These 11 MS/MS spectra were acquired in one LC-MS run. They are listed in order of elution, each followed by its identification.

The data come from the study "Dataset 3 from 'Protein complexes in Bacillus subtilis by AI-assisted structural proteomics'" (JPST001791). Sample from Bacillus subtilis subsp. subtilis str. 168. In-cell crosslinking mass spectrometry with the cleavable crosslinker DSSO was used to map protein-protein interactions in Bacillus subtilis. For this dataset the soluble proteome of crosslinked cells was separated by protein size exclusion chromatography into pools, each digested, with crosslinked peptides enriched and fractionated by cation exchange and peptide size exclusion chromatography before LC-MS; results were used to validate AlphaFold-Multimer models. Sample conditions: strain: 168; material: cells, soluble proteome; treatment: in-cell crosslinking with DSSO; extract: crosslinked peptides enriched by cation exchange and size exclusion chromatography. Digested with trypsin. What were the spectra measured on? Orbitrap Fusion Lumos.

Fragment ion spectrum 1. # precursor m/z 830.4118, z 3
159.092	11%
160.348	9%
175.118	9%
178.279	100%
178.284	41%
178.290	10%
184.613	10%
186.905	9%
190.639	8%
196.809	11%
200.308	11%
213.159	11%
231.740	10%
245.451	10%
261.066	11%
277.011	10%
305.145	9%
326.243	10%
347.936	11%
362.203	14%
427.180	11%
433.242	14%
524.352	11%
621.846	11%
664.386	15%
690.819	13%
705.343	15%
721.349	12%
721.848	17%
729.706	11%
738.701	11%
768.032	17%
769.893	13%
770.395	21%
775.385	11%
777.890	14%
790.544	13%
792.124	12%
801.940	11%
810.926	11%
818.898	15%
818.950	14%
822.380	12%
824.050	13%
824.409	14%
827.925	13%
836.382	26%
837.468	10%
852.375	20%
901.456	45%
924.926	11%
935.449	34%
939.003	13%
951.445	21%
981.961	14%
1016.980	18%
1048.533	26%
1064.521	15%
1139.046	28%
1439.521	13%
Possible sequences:
#1 VRM(ox)PGGVSTPEQWLVMDDLSQK: 0.90
Modified residues: oxidation on M3; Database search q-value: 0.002; Taxon: Bacillus subtilis
Assignments: 159.092 -> imm W, 362.203 -> y3, 705.343 -> y6, 721.349 -> b13++, 721.848 -> b13++ 13C, 777.890 -> b14++, 824.409 -> p-H2O+++, 836.382 -> y7, 901.456 -> b9, 935.449 -> y8, 1048.533 -> y9, 1064.521 -> b19++

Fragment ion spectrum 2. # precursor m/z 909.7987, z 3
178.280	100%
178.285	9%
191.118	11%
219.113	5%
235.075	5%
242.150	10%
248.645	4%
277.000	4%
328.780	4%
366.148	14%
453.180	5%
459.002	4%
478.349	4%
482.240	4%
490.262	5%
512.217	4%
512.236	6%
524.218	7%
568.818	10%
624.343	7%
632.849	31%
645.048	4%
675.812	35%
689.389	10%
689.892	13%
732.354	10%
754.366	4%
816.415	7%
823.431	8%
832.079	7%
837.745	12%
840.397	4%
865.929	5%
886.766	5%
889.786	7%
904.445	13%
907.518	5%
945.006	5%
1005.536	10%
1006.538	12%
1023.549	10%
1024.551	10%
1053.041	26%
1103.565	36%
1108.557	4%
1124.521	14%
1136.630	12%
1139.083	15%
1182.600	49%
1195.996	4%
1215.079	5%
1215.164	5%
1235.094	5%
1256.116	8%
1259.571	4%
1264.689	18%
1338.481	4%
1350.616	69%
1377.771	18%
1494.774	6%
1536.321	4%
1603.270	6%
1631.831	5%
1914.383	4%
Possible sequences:
#1 SEVLHSGISIIQIPEGVEYGEGNTAK: 0.90
Modified residues: none; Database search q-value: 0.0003; Taxon: Bacillus subtilis
Assignments: 490.262 -> y5, 512.236 -> int PEGVE, 568.818 -> b11++, 632.849 -> b12++, 675.812 -> y13++, 689.389 -> b13++, 689.892 -> b13++ 13C, 732.354 -> y14++, 823.431 -> b8, 945.006 -> b18++, 1005.536 -> b10-H2O, 1006.538 -> b10-H2O 13C, 1023.549 -> b10, 1024.551 -> b10 13C, 1124.521 -> y11, 1136.630 -> b11, 1139.083 -> b22-H2O++, 1264.689 -> b12, 1350.616 -> y13, 1377.771 -> b13
Further peaks fit a co-eluting peptide: AFM(ox)SATGTTLTHGLTNSDLLEYEIK, charge 3, m/z 910.45; its peaks: 219.113 -> b2, 366.148 -> b3, 453.180 -> b4, 524.218 -> b5, 907.518 -> y7, 1494.774 -> y13, 1631.831 -> y14

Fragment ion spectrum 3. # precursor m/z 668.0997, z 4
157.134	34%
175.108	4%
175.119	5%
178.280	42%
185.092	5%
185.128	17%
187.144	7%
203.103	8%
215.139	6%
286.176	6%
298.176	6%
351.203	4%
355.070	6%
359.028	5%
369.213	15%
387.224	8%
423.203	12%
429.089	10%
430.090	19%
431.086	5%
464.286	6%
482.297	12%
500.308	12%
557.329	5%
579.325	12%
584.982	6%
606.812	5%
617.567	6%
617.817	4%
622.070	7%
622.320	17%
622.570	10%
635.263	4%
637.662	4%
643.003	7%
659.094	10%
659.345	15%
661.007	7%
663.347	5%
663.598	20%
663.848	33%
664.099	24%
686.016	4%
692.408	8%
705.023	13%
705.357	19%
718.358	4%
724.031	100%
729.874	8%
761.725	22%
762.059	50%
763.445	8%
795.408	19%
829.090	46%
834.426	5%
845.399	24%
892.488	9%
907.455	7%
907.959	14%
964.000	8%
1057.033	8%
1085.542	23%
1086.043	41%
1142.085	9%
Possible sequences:
#1 AITTLGGELENIHSFKLPIEESDR: 0.90
Modified residues: none; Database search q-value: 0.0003; Taxon: Bacillus subtilis
Assignments: 157.134 -> a2, 175.108 -> int TT-CO, 175.119 -> y1, 185.092 -> int TT-H2O, 185.128 -> b2, 187.144 -> int IT-CO, 203.103 -> int TT, 215.139 -> int IT, 286.176 -> b3, 369.213 -> b4-H2O, 387.224 -> b4, 423.203 -> y7++, 482.297 -> b5-H2O, 500.308 -> b5, 557.329 -> b6, 622.070 -> y22++++, 622.320 -> y22++++ 13C, 622.570 -> y22++++ 13C2, 635.263 -> y5, 643.003 -> y16+++, 663.598 -> p-H2O++++, 663.848 -> p-NH3++++, 664.099 -> p-NH3++++ 13C, 686.016 -> y17+++, 705.023 -> y18+++, 705.357 -> y18+++ 13C, 724.031 -> y19+++, 761.725 -> y20+++, 762.059 -> y20+++ 13C, 795.408 -> y21+++, 829.090 -> y22+++, 834.426 -> y14-NH3++, 845.399 -> y7, 907.455 -> y15++, 907.959 -> y15++ 13C, 964.000 -> y16++, 1057.033 -> y18++, 1085.542 -> y19++, 1086.043 -> y19++ 13C, 1142.085 -> y20++

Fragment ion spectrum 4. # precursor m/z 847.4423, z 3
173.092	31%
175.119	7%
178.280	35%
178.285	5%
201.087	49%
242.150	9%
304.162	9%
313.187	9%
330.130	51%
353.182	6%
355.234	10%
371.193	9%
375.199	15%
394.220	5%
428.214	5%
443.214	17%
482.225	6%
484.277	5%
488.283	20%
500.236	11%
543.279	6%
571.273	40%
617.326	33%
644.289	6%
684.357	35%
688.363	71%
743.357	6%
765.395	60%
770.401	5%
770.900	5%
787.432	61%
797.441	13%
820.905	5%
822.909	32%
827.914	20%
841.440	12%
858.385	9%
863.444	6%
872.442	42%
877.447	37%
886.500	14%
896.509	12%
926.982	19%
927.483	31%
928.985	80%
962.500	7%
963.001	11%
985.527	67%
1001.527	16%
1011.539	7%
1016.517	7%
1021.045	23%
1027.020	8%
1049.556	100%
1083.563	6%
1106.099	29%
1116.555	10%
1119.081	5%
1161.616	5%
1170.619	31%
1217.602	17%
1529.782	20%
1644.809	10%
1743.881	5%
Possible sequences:
#1 AEELGAIIVDPSKTDDVVAEIAER: 0.99
Modified residues: none; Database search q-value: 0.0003; Taxon: Bacillus subtilis
Assignments: 173.092 -> a2, 175.119 -> y1, 201.087 -> b2, 242.150 -> int LGA, 304.162 -> y2, 313.187 -> int PSK, 330.130 -> b3, 355.234 -> int LGAI, 371.193 -> int ELGA, 375.199 -> y3, 394.220 -> y7++, 428.214 -> int DPSK, 443.214 -> b4, 482.225 -> b5-H2O, 488.283 -> y4, 500.236 -> b5, 543.279 -> a6, 571.273 -> b6, 617.326 -> y5, 644.289 -> int PSKTDD, 684.357 -> b7, 688.363 -> y6, 765.395 -> y14++, 770.401 -> b15++, 770.900 -> b15++ 13C, 787.432 -> y7, 797.441 -> b8, 822.909 -> y15++, 827.914 -> b16++, 841.440 -> p-H2O+++, 863.444 -> y16-H2O++, 872.442 -> y16++, 877.447 -> b17++, 886.500 -> y8, 896.509 -> b9, 926.982 -> b18++, 927.483 -> b18++ 13C, 928.985 -> y17++, 962.500 -> b19++, 963.001 -> b19++ 13C, 985.527 -> y18++, 1001.527 -> y9, 1011.539 -> b10, 1021.045 -> y19++, 1027.020 -> b20++, 1049.556 -> y20++, 1083.563 -> b21++, 1106.099 -> y21++, 1116.555 -> y10, 1119.081 -> b22++, 1161.616 -> y22-H2O++, 1170.619 -> y22++, 1217.602 -> y11, 1529.782 -> y14, 1644.809 -> y15, 1743.881 -> y16

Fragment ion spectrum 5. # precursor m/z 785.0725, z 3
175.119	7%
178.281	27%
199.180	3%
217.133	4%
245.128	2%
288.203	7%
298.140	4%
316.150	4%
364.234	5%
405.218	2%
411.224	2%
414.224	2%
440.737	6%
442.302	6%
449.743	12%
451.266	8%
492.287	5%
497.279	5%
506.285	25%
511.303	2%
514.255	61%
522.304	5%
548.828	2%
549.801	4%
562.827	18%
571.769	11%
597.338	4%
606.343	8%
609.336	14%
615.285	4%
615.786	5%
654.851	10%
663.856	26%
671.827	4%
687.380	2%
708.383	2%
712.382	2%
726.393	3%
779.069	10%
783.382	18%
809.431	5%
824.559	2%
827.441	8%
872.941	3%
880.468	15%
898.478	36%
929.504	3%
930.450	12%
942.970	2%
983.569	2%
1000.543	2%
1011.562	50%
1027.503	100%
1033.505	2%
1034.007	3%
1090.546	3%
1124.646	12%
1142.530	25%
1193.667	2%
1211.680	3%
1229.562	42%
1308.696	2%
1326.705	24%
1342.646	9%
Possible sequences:
#1 ILHFGSATALLSDPFC[+71.0371]SAYLR: 0.90
Taxon: Bacillus subtilis
Assignments: 175.119 -> y1, 199.180 -> a2, 217.133 -> int PF-CO, 245.128 -> int PF, 288.203 -> y2, 298.140 -> int LSD-H2O, 316.150 -> int LSD, 364.234 -> b3, 405.218 -> b8-H2O++, 414.224 -> b8++, 440.737 -> b9-H2O++, 449.743 -> b9++, 451.266 -> y3, 497.279 -> b10-H2O++, 506.285 -> b10++, 511.303 -> b4, 514.255 -> y8++, 522.304 -> y4, 562.827 -> b11++, 571.769 -> y9++, 597.338 -> b12-H2O++, 606.343 -> b12++, 609.336 -> y5, 615.285 -> y10++, 615.786 -> y10++ 13C, 654.851 -> b13-H2O++, 663.856 -> b13++, 671.827 -> y11++, 708.383 -> b7-H2O, 712.382 -> b14++, 726.393 -> b7, 779.069 -> p-H2O+++, 783.382 -> y6, 809.431 -> b8-H2O, 827.441 -> b8, 872.941 -> b16++, 880.468 -> b9-H2O, 898.478 -> b9, 930.450 -> y7, 942.970 -> b18-H2O++, 983.569 -> a10, 1011.562 -> b10, 1027.503 -> y8, 1033.505 -> b19++, 1034.007 -> b19++ 13C, 1124.646 -> b11, 1142.530 -> y9, 1193.667 -> b12-H2O, 1211.680 -> b12, 1229.562 -> y10, 1308.696 -> b13-H2O, 1326.705 -> b13, 1342.646 -> y11

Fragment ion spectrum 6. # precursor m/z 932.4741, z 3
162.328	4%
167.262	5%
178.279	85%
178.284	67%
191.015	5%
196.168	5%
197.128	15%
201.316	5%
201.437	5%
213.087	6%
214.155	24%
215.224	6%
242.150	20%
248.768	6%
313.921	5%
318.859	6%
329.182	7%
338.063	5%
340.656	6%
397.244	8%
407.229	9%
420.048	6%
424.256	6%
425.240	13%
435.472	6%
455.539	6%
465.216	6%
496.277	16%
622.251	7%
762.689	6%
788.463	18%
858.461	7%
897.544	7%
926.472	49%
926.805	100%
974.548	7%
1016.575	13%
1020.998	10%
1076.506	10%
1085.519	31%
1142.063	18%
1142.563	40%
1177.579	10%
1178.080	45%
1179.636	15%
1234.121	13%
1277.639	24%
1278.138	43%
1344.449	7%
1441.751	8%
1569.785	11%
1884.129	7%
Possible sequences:
#1 QLSLAIEDENIENFYIDGTDLVRK: 0.90
Modified residues: none; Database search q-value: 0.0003; Taxon: Bacillus subtilis
Assignments: 214.155 -> a2, 242.150 -> b2, 329.182 -> b3, 424.256 -> b4-H2O, 425.240 -> b4-NH3, 496.277 -> b5-NH3, 788.463 -> y7, 926.472 -> p-H2O+++, 926.805 -> p-NH3+++, 1016.575 -> y9, 1020.998 -> y17++, 1076.506 -> y18-H2O++, 1085.519 -> y18++, 1142.063 -> y19++, 1142.563 -> y19++ 13C, 1177.579 -> y20++, 1179.636 -> y10, 1234.121 -> y21++, 1277.639 -> y22++, 1278.138 -> y22++ 13C, 1569.785 -> y13

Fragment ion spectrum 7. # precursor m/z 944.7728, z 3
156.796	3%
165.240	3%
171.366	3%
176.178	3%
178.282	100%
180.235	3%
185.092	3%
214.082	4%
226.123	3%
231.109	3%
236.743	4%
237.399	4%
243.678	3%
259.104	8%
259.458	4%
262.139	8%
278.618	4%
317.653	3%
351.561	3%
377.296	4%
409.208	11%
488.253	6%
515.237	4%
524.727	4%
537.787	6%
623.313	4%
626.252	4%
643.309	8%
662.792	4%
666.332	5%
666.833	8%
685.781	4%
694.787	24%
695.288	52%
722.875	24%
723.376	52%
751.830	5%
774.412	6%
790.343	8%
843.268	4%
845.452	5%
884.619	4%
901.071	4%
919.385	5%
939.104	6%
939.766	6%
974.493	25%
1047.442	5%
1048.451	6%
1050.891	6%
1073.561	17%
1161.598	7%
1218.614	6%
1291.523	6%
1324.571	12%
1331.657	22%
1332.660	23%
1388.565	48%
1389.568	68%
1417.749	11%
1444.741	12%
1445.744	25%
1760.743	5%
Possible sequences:
#1 DIIREFAEVSGNLPDEQEM(ox)SFFDK: 0.99
Modified residues: oxidation on M19; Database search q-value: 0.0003; Taxon: Bacillus subtilis
Assignments: 259.104 -> int SGN, 262.139 -> y2, 409.208 -> y3, 643.309 -> y5, 662.792 -> y11-CH4SO++, 666.332 -> b12++, 666.833 -> b12++ 13C, 685.781 -> y11-H2O++, 694.787 -> y11++, 722.875 -> b13++, 774.412 -> b6, 790.343 -> y6, 845.452 -> b7, 919.385 -> y7, 939.104 -> p-NH3+++, 974.493 -> b8, 1047.442 -> y8, 1048.451 -> y8 13C, 1073.561 -> b9, 1291.523 -> y10, 1324.571 -> y11-CH4SO, 1331.657 -> b12, 1332.660 -> b12 13C, 1388.565 -> y11, 1389.568 -> y11 13C, 1444.741 -> b13

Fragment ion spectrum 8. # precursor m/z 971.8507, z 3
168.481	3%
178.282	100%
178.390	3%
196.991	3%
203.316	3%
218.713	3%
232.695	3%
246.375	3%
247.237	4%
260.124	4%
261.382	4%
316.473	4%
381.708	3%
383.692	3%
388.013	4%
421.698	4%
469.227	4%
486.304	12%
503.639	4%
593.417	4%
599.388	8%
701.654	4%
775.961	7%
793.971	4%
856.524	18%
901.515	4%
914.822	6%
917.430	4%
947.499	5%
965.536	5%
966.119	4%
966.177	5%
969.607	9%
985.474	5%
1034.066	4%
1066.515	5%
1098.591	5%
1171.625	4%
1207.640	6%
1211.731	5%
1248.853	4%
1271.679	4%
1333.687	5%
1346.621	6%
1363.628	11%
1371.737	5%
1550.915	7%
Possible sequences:
#1 TASLQAFEHQSYPLEELIEKLPLTR: 0.90
Modified residues: none; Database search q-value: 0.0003; Taxon: Bacillus subtilis
Assignments: 260.124 -> b3, 469.227 -> int PLEE, 486.304 -> y4, 599.388 -> y5, 775.961 -> y13++, 856.524 -> y7, 966.177 -> p-NH3+++, 969.607 -> y8, 985.474 -> b9, 1171.625 -> y19++, 1211.731 -> y10, 1363.628 -> b12, 1550.915 -> y13

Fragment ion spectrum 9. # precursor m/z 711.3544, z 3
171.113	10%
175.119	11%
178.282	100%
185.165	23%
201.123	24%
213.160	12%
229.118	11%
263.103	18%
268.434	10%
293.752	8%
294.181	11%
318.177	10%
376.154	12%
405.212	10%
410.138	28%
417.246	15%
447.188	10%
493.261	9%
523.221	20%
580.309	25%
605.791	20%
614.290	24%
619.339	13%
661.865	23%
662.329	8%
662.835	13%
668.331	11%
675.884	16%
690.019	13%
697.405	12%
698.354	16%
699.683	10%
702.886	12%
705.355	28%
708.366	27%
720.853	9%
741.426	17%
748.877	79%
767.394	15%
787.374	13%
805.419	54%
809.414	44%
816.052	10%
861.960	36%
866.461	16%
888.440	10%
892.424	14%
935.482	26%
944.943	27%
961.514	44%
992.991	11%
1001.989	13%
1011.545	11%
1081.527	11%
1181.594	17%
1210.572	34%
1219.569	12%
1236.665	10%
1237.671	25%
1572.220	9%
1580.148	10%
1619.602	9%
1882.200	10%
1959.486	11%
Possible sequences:
#1 FDM(ox)LLTDVSDIVKDTEFK: 0.99
Modified residues: oxidation on M3; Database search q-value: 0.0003; Taxon: Bacillus subtilis
Assignments: 263.103 -> b2, 294.181 -> y2, 376.154 -> int DM(ox)L, 405.212 -> y3-H2O, 410.138 -> b3, 523.221 -> b4, 662.329 -> y17+++, 690.019 -> p-CH4SO+++, 698.354 -> y12++, 705.355 -> p-H2O+++, 748.877 -> y13++, 767.394 -> y6, 805.419 -> y14++, 861.960 -> y15++, 866.461 -> y7, 935.482 -> y16++, 992.991 -> y17++, 1181.594 -> y10

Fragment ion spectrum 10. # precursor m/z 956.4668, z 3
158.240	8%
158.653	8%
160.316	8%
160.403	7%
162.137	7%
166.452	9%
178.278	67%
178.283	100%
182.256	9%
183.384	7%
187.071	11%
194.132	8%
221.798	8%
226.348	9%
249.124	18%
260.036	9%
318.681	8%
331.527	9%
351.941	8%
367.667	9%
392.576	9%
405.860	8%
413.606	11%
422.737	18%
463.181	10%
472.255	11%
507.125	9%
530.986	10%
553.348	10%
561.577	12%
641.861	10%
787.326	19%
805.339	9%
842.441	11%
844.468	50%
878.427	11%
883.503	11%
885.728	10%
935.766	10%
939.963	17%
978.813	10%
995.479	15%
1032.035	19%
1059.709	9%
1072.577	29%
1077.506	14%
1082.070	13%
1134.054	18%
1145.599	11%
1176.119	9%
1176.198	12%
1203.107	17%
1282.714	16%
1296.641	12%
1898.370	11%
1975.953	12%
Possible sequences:
#1 EFGEDQVFDFSLGNPIVEPPEAFKR: 0.90
Modified residues: none; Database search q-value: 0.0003; Taxon: Bacillus subtilis
Assignments: 249.124 -> a2, 422.737 -> y7++, 463.181 -> b4, 641.861 -> y11++, 787.326 -> b7-H2O, 805.339 -> b7, 844.468 -> y7, 1032.035 -> y18++, 1072.577 -> y9, 1145.599 -> y20++, 1203.107 -> y21++, 1282.714 -> y11

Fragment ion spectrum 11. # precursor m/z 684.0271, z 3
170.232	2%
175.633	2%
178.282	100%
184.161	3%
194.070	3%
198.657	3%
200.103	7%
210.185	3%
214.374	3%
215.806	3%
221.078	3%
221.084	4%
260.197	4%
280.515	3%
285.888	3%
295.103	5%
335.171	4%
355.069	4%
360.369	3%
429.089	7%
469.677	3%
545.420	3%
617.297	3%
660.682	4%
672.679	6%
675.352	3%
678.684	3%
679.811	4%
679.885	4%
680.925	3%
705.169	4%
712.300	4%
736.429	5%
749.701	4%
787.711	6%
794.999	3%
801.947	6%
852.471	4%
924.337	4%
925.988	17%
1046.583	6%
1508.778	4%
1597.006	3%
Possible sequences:
#1 AQM(ox)TMIQAITDALRTELK: 0.90
Modified residues: oxidation on M3; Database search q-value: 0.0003; Taxon: Bacillus subtilis
Assignments: 200.103 -> b2, 260.197 -> y2, 679.885 -> y12++, 736.429 -> y13++, 801.947 -> y14++, 852.471 -> y15++, 925.988 -> y16++, 1046.583 -> y9